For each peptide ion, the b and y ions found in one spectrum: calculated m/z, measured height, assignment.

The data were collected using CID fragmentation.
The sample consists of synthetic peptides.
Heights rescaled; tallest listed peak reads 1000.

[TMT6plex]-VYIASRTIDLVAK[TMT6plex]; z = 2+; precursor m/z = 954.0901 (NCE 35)
pic 329.239 intensité 40 (b1),
pic 376.276 intensité 170 (y1),
pic 447.313 intensité 180 (y2),
pic 492.302 intensité 60 (b2),
pic 546.381 intensité 60 (y3),
pic 605.386 intensité 60 (b3),
pic 616.382 intensité 10 (y9^2),
pic 624.861 intensité 80 (b9^2),
pic 659.465 intensité 810 (y4),
pic 676.423 intensité 50 (b4),
pic 681.403 intensité 20 (b10^2),
pic 708.443 intensité 10 (y11^2),
pic 730.937 intensité 30 (b11^2),
pic 763.455 intensité 30 (b5),
pic 766.456 intensité 40 (b12^2),
pic 774.492 intensité 70 (y5),
pic 789.974 intensité 20 (y12^2),
pic 887.576 intensité 60 (y6),
pic 919.556 intensité 60 (b6),
pic 988.624 intensité 50 (y7),
pic 1020.604 intensité 20 (b7),
pic 1133.688 intensité 30 (b8),
pic 1144.725 intensité 10 (y8),
pic 1231.757 intensité 100 (y9),
pic 1248.715 intensité 1000 (b9),
pic 1302.794 intensité 40 (y10),
pic 1361.799 intensité 50 (b10),
pic 1415.878 intensité 20 (y11),
pic 1460.867 intensité 110 (b11),
pic 1531.905 intensité 90 (b12),
pic 1578.942 intensité 50 (y12)

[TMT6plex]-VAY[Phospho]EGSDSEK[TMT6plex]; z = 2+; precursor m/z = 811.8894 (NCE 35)
pic 329.239 intensité 130 (b1),
pic 376.276 intensité 240 (y1),
pic 400.276 intensité 40 (b2),
pic 505.318 intensité 40 (y2),
pic 592.350 intensité 460 (y3),
pic 612.255 intensité 40 (y8^2),
pic 643.305 intensité 70 (b3),
pic 707.377 intensité 60 (y4),
pic 772.348 intensité 860 (b4),
pic 794.409 intensité 1000 (y5),
pic 829.369 intensité 40 (b5),
pic 851.431 intensité 110 (y6),
pic 916.401 intensité 20 (b6),
pic 980.473 intensité 40 (y7),
pic 1031.428 intensité 330 (b7),
pic 1118.460 intensité 30 (b8),
pic 1223.503 intensité 40 (y8),
pic 1247.503 intensité 80 (b9),
pic 1294.540 intensité 100 (y9)

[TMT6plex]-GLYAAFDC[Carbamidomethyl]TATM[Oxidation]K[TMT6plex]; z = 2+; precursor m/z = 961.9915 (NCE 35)
pic 287.192 intensité 82 (b1),
pic 376.276 intensité 196 (y1),
pic 400.276 intensité 299 (b2),
pic 523.311 intensité 41 (y2),
pic 536.254 intensité 31 (y7^2),
pic 563.339 intensité 536 (b3),
pic 624.359 intensité 93 (y3),
pic 634.376 intensité 629 (b4),
pic 695.396 intensité 72 (y4),
pic 705.413 intensité 608 (b5),
pic 796.444 intensité 72 (y5),
pic 852.482 intensité 443 (b6),
pic 967.509 intensité 1000 (b7),
pic 1071.501 intensité 217 (y7),
pic 1127.539 intensité 113 (b8),
pic 1218.570 intensité 268 (y8),
pic 1228.587 intensité 134 (b9),
pic 1289.607 intensité 247 (y9),
pic 1299.624 intensité 165 (b10),
pic 1360.644 intensité 175 (y10),
pic 1400.672 intensité 134 (b11),
pic 1523.707 intensité 134 (y11),
pic 1547.707 intensité 62 (b12),
pic 1636.791 intensité 21 (y12)

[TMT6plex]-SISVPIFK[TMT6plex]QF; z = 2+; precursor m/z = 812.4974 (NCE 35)
pic 317.202 intensité 80 (b1),
pic 430.286 intensité 110 (b2),
pic 504.808 intensité 10 (y6^2),
pic 517.318 intensité 330 (b3),
pic 597.858 intensité 10 (y8^2),
pic 616.387 intensité 350 (b4),
pic 651.403 intensité 110 (y3),
pic 665.929 intensité 240 (b8^2),
pic 713.440 intensité 30 (b5),
pic 729.958 intensité 270 (b9^2),
pic 798.471 intensité 110 (y4),
pic 826.524 intensité 40 (b6),
pic 911.555 intensité 30 (y5),
pic 973.592 intensité 40 (b7),
pic 1008.608 intensité 1000 (y6),
pic 1107.676 intensité 80 (y7),
pic 1194.708 intensité 170 (y8),
pic 1307.792 intensité 60 (y9)

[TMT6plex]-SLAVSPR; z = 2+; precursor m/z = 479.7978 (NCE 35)
pic 175.119 intensité 320 (y1),
pic 229.640 intensité 20 (y4^2),
pic 272.172 intensité 160 (y2),
pic 317.202 intensité 190 (b1),
pic 321.700 intensité 20 (y6^2),
pic 359.204 intensité 110 (y3),
pic 430.286 intensité 360 (b2),
pic 458.272 intensité 600 (y4),
pic 501.323 intensité 470 (b3),
pic 529.309 intensité 400 (y5),
pic 600.392 intensité 670 (b4),
pic 642.393 intensité 360 (y6),
pic 687.424 intensité 1000 (b5),
pic 784.477 intensité 180 (b6)

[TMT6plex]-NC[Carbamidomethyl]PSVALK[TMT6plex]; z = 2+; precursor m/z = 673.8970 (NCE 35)
pic 344.213 intensité 277 (b1),
pic 376.276 intensité 446 (y1),
pic 422.279 intensité 31 (y6^2),
pic 489.360 intensité 246 (y2),
pic 502.294 intensité 46 (y7^2),
pic 504.244 intensité 539 (b2),
pic 560.397 intensité 508 (y3),
pic 601.297 intensité 46 (b3),
pic 659.465 intensité 138 (y4),
pic 688.329 intensité 108 (b4),
pic 746.497 intensité 92 (y5),
pic 787.397 intensité 277 (b5),
pic 843.550 intensité 1000 (y6),
pic 858.434 intensité 277 (b6),
pic 971.518 intensité 323 (b7),
pic 1003.581 intensité 292 (y7)

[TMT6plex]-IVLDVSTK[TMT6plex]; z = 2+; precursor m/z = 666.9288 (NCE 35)
pic 343.254 intensité 880 (b1),
pic 376.276 intensité 360 (y1),
pic 442.323 intensité 870 (b2),
pic 477.323 intensité 440 (y2),
pic 555.407 intensité 530 (b3),
pic 564.355 intensité 750 (y3),
pic 670.434 intensité 560 (b4),
pic 769.502 intensité 380 (b5),
pic 778.451 intensité 690 (y5),
pic 856.534 intensité 180 (b6),
pic 891.535 intensité 810 (y6),
pic 957.582 intensité 60 (b7),
pic 990.603 intensité 1000 (y7)

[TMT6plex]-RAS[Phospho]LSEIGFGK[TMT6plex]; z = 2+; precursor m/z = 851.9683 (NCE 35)
pic 376.276 intensité 210 (y1),
pic 386.271 intensité 80 (b1),
pic 412.715 intensité 30 (b5^2),
pic 433.297 intensité 70 (y2),
pic 440.260 intensité 20 (y6^2),
pic 457.308 intensité 80 (b2),
pic 477.236 intensité 20 (b6^2),
pic 483.777 intensité 20 (y7^2),
pic 540.319 intensité 10 (y8^2),
pic 562.289 intensité 30 (b8^2),
pic 580.366 intensité 130 (y3),
pic 623.818 intensité 30 (y9^2),
pic 624.307 intensité 20 (b3),
pic 635.823 intensité 110 (b9^2),
pic 637.387 intensité 390 (y4),
pic 659.336 intensité 20 (y10^2),
pic 664.334 intensité 1000 (b10^2),
pic 737.391 intensité 120 (b4),
pic 750.471 intensité 430 (y5),
pic 824.423 intensité 220 (b5),
pic 879.514 intensité 140 (y6),
pic 953.465 intensité 110 (b6),
pic 966.546 intensité 260 (y7),
pic 1066.550 intensité 190 (b7),
pic 1079.630 intensité 190 (y8),
pic 1123.571 intensité 50 (b8),
pic 1246.628 intensité 80 (y9),
pic 1270.639 intensité 60 (b9),
pic 1317.665 intensité 50 (y10),
pic 1327.661 intensité 50 (b10)

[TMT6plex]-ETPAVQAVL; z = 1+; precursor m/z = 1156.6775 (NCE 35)
pic 359.213 intensité 30 (b1),
pic 460.260 intensité 120 (b2),
pic 600.372 intensité 40 (y6),
pic 628.350 intensité 170 (b4),
pic 697.424 intensité 60 (y7),
pic 727.419 intensité 350 (b5),
pic 798.472 intensité 30 (y8),
pic 855.477 intensité 400 (b6),
pic 926.514 intensité 640 (b7),
pic 1025.583 intensité 1000 (b8)

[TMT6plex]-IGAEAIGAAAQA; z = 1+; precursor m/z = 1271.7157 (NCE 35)
pic 400.276 intensité 91 (b2),
pic 471.313 intensité 143 (b3),
pic 600.355 intensité 610 (b4),
pic 601.330 intensité 610 (y7),
pic 671.393 intensité 1000 (b5),
pic 672.367 intensité 1000 (y8),
pic 784.477 intensité 792 (b6),
pic 841.498 intensité 532 (b7),
pic 912.535 intensité 870 (b8),
pic 983.572 intensité 662 (b9),
pic 1054.609 intensité 416 (b10),
pic 1182.668 intensité 156 (b11)

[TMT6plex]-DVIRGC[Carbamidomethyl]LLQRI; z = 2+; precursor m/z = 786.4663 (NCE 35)
pic 345.197 intensité 194 (b1),
pic 444.266 intensité 32 (b2),
pic 557.350 intensité 65 (b3),
pic 578.839 intensité 65 (b8^2),
pic 614.371 intensité 1000 (y10^2),
pic 642.430 intensité 129 (y5),
pic 713.451 intensité 129 (b4),
pic 720.919 intensité 1000 (b10^2),
pic 770.472 intensité 226 (b5),
pic 859.482 intensité 194 (y7),
pic 930.503 intensité 32 (b6),
pic 1015.583 intensité 32 (y8),
pic 1043.587 intensité 129 (b7),
pic 1156.671 intensité 32 (b8),
pic 1227.735 intensité 65 (y10),
pic 1284.730 intensité 32 (b9)

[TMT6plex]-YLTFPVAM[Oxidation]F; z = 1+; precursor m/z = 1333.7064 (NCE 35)
pic 393.234 intensité 50 (b1),
pic 506.318 intensité 150 (b2),
pic 580.280 intensité 170 (y5),
pic 607.365 intensité 300 (b3),
pic 727.348 intensité 70 (y6),
pic 754.434 intensité 1000 (b4),
pic 828.396 intensité 20 (y7),
pic 851.486 intensité 50 (b5),
pic 941.480 intensité 40 (y8),
pic 950.555 intensité 460 (b6),
pic 1021.592 intensité 620 (b7),
pic 1168.627 intensité 490 (b8)

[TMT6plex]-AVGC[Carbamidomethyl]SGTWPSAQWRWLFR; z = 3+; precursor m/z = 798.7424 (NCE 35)
pic 301.207 intensité 136 (b1),
pic 322.187 intensité 34 (y2),
pic 400.276 intensité 85 (b2),
pic 435.271 intensité 34 (y3),
pic 457.297 intensité 68 (b3),
pic 482.269 intensité 17 (y6^2),
pic 546.299 intensité 51 (y7^2),
pic 581.817 intensité 68 (y8^2),
pic 617.328 intensité 85 (b4),
pic 621.351 intensité 136 (y4),
pic 625.333 intensité 51 (y9^2),
pic 673.859 intensité 186 (y10^2),
pic 704.360 intensité 186 (b5),
pic 761.381 intensité 373 (b6),
pic 766.899 intensité 508 (y11^2),
pic 777.452 intensité 1000 (y5),
pic 817.423 intensité 34 (y12^2),
pic 845.934 intensité 119 (y13^2),
pic 862.429 intensité 373 (b7),
pic 887.438 intensité 220 (b14^2),
pic 889.450 intensité 305 (y14^2),
pic 963.531 intensité 17 (y6),
pic 969.465 intensité 119 (y15^2),
pic 980.478 intensité 153 (b15^2),
pic 997.976 intensité 203 (y16^2),
pic 1037.020 intensité 356 (b16^2),
pic 1047.510 intensité 390 (y17^2),
pic 1048.508 intensité 322 (b8),
pic 1091.590 intensité 34 (y7),
pic 1110.554 intensité 593 (b17^2),
pic 1145.561 intensité 68 (b9),
pic 1232.593 intensité 68 (b10),
pic 1346.712 intensité 34 (y10),
pic 1431.689 intensité 17 (b12),
pic 1532.791 intensité 17 (y11)

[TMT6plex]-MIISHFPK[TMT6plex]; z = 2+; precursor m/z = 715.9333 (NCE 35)
pic 361.211 intensité 190 (b1),
pic 376.276 intensité 220 (y1),
pic 473.328 intensité 1000 (y2),
pic 474.295 intensité 470 (b2),
pic 535.832 intensité 20 (y7^2),
pic 587.379 intensité 290 (b3),
pic 620.397 intensité 320 (y3),
pic 674.411 intensité 290 (b4),
pic 757.456 intensité 180 (y4),
pic 811.470 intensité 350 (b5),
pic 844.488 intensité 280 (y5),
pic 957.572 intensité 210 (y6),
pic 958.538 intensité 530 (b6),
pic 1055.591 intensité 30 (b7),
pic 1070.656 intensité 120 (y7)